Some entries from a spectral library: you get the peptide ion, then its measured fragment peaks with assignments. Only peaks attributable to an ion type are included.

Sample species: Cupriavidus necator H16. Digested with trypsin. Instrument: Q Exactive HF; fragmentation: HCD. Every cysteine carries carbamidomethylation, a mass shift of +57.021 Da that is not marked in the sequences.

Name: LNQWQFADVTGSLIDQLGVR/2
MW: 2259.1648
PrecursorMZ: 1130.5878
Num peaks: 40
159.092 7 Imm-W
175.119 14 y1
228.134 16 b2
243.109 12 NQ internal
287.150 7 QW-28 internal
315.145 17 QW internal
331.209 24 y3
339.166 8 b3-17
356.193 49 b3
429.188 6 NQW internal
443.204 7 QWQ internal
444.293 9 y4
514.277 10 a4
525.244 5 b4-17
542.272 21 b4
557.245 5 NQWQ internal
572.352 37 y5
653.303 9 b5-17
670.330 14 b5
687.379 31 y6
800.375 9 b6-17
800.463 18 y7
817.400 10 b6
871.408 7 b7-17
888.435 6 b7
913.547 14 y8
1000.581 14 y9
1003.462 6 b8
1008.020 5 y18-18^2
1057.601 59 y10
1085.508 5 b9-17
1158.648 100 y11
1257.717 45 y12
1372.744 67 y13
1443.781 75 y14
1590.849 85 y15
1700.900 5 y16-18
1701.888 19 y16-17
1718.908 33 y16
1904.988 16 y17
Estimated probability: 0.99